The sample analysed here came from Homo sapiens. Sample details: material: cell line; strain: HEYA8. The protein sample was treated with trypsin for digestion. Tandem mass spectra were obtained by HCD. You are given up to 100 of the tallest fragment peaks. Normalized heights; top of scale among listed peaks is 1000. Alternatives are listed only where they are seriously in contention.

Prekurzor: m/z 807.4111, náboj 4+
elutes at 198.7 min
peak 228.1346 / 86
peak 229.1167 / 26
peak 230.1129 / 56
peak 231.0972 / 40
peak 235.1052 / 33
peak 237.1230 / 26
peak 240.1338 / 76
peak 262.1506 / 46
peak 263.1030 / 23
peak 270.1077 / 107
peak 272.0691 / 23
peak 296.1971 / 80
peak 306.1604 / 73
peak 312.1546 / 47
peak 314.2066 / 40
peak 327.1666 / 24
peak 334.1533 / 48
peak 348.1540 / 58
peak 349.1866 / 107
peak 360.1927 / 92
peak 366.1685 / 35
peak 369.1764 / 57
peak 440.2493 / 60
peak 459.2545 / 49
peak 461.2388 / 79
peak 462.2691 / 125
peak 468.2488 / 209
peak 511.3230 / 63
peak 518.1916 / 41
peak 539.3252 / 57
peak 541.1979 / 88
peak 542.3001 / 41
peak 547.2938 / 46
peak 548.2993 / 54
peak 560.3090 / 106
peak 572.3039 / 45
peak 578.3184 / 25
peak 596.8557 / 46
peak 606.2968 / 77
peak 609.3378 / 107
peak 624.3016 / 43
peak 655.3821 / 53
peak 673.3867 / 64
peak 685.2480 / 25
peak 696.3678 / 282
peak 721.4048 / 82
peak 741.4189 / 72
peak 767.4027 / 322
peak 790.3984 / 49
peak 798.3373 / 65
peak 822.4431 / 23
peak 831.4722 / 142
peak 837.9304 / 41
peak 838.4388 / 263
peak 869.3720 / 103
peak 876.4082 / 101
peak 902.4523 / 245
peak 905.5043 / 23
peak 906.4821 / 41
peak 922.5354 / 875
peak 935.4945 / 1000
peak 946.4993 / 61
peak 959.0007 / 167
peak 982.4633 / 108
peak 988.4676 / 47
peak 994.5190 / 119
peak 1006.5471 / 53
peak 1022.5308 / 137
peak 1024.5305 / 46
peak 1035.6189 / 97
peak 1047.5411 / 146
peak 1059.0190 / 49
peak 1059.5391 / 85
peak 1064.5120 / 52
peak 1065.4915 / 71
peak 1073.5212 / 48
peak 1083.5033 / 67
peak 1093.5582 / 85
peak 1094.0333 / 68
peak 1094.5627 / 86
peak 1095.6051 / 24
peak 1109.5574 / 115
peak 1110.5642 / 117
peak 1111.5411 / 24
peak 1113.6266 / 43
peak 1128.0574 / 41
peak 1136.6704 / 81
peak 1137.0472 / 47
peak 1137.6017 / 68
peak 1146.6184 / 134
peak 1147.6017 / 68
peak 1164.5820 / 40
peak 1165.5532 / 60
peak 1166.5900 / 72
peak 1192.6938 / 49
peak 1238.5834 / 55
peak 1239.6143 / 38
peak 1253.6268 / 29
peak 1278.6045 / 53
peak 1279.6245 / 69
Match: SSNDHGSLALTPRPQLELAESSPAASFLSSR via the M+1 peak
Assignment confidence: 0.90
Matched intensity: 48% | Protein: 2-(3-amino-3-carboxypropyl)histidine synthase subunit 2 (DPH2, Q9BQC3) | Protein positions: 425-455
Marked peaks: 935.4945 -> y9, 767.4027 -> y7, 696.3678 -> y6, 838.4388 -> y8, 902.4523 -> b17^2, 468.2488 -> y9^2, 959.0007 -> b18^2, 1022.5308 -> y10, 462.2691 -> y4, 994.5190 -> b19^2, 1110.5642 -> y11 M+1, 1109.5574 -> y11, 982.4633 -> b10, 349.1866 -> y3, 609.3378 -> y5, 869.3720 -> b9, 541.1979 -> b5, 1093.5582 -> b21-18^2, 240.1338 -> PAA internal, 1065.4915 -> b11-18, 1094.0333 -> b21-17^2, 1083.5033 -> b11, 798.3373 -> b8, 230.1129 -> AAS internal, 1238.5834 -> y12, 459.2545 -> y9-18^2, 1059.0190 -> b20^2, 1137.0472 -> b22-18^2, 262.1506 -> y2, 837.9304 -> b16^2, 235.1052 -> SF internal, 685.2480 -> b7, 327.1666 -> SPAA internal
Likely co-fragmented peptide: VLTYTIPISNPLGPK/2 at m/z 806.97, with 314.2066 -> b3, 511.3230 -> y5, 578.3184 -> b5, 922.5354 -> y9, 1035.6189 -> y10, 1136.6704 -> y11